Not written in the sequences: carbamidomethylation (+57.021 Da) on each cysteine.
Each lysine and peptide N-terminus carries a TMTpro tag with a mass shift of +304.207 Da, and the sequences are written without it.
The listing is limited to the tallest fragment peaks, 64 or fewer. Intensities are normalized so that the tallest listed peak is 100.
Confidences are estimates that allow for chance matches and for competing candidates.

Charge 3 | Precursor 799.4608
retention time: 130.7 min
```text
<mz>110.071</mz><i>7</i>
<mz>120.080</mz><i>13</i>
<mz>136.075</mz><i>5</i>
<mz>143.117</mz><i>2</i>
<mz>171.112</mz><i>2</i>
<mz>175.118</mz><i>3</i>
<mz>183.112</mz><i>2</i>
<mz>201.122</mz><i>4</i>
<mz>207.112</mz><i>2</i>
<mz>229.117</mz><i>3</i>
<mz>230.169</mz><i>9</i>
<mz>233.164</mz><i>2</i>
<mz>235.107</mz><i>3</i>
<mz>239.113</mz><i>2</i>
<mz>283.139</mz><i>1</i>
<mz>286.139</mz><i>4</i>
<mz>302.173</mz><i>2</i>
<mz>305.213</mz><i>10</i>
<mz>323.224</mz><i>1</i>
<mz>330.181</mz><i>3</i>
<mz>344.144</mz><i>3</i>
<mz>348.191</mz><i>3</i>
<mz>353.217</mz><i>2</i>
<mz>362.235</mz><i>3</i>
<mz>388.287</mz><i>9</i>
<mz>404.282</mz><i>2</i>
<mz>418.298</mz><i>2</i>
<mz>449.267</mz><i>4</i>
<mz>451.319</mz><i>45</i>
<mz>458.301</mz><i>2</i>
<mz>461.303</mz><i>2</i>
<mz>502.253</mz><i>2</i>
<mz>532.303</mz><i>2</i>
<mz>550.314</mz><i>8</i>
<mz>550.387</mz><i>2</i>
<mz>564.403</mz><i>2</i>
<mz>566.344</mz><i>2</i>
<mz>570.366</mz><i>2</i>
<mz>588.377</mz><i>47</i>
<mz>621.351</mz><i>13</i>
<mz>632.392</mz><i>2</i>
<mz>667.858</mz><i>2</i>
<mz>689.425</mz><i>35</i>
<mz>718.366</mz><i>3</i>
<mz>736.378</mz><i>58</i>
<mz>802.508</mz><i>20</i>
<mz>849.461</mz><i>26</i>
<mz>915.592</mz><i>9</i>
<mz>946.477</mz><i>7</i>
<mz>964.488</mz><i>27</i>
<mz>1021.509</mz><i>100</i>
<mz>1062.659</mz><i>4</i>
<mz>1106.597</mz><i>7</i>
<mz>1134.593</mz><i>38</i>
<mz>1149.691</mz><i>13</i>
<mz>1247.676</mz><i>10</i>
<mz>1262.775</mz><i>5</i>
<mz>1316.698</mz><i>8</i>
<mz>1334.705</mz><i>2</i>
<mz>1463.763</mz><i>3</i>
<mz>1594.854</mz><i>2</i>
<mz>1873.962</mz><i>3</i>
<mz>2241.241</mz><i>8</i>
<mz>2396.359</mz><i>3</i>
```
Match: GSTADLDGLLSFLLTHK 99%
Elemental formula: C96[13C]14H180N22[15N]4O32
Calculated mass: 2395.3608 Da
Error: -0.1 ppm
Backbone bonds with an ion: 16 of 16
Protein: Transient receptor potential cation channel subfamily V member 4 (Trpv4, Q9EPK8)
Residues: 161-177
Organism: Mus musculus
Observed mass: 2395.361 Da
Peak assignments: 451.319 (y1 +K), 588.377 (y2 +H), 689.425 (y3 +T), 802.508 (y4 +L), 915.592 (y5 +L), 458.301 (y5(2+)), 1062.659 (y6 +F), 1149.691 (y7 +S), 1262.775 (y8 +L), 362.235 (b1 +G), 449.267 (b2 +S), 550.314 (b3 +T), 621.351 (b4 +A), 736.378 (b5 +D), 849.461 (b6 +L), 964.488 (b7 +D), 1021.509 (b8 +G), 1134.593 (b9 +L), 1247.676 (b10 +L), 1334.705 (b11 +S), 1594.854 (b13 +FL), 570.366 (y2-18), 566.344 (y7-18(2+)), 532.303 (b3-18), 718.366 (b5-18), 946.477 (b7-18), 1316.698 (b11-18), 1463.763 (b12-18), 1106.597 (a9), 2396.359 (parent), 143.117 (internal GL-28), 171.112 (internal GL), 183.112 (internal LS-18), 201.122 (internal LS), 207.112 (internal SF-28), 229.117 (internal DL), 235.107 (internal SF), 239.113 (internal TH), 286.139 (internal LDG), 330.181 (internal LSF-18), 344.144 (internal DLD), 348.191 (internal LSF), 110.071 (H immonium), 120.080 (F immonium), 305.213 (whole tag)

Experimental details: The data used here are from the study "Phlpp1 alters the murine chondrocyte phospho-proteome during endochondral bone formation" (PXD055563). The sample derives from Mus musculus. The sample: material: chondrocytes; extract: total protein (unenriched); fraction: 09. Proteolysis was carried out with trypsin. The mass spectrometer was Orbitrap Fusion Lumos.